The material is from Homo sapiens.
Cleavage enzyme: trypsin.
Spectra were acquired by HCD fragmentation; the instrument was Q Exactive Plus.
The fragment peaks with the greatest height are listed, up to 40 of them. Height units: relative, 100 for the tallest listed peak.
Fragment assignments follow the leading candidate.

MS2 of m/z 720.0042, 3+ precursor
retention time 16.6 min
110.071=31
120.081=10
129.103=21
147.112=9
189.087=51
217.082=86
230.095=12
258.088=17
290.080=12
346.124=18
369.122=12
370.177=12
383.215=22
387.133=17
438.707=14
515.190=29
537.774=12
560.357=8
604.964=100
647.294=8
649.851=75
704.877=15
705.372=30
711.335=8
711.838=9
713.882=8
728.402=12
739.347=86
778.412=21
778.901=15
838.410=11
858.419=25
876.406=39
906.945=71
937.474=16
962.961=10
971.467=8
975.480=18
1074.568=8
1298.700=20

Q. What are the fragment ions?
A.
383.215 y3+
739.347 y7+
370.177 y7++
876.406 y8+
438.707 y8++
975.480 y9+
1298.700 y12+
649.851 y12++
713.882 y13++
858.419 y15++
906.945 y16++
604.964 y16+++
971.467 y17++
217.082 b2+
346.124 b3+
704.877 y13-H2O++
705.372 y13-NH3++
962.961 y17-NH3++
189.087 a2+
290.080 int C[+57.0215]E
369.122 int EPC[+57.0215]-H2O
387.133 int EPC[+57.0215]
515.190 int PC[+57.0215]EQ
560.357 int PLLVH
110.071 imm. H

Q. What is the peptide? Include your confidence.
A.
* SEEPC[+57.0215]EQPLLVHPSGDHAR (99%)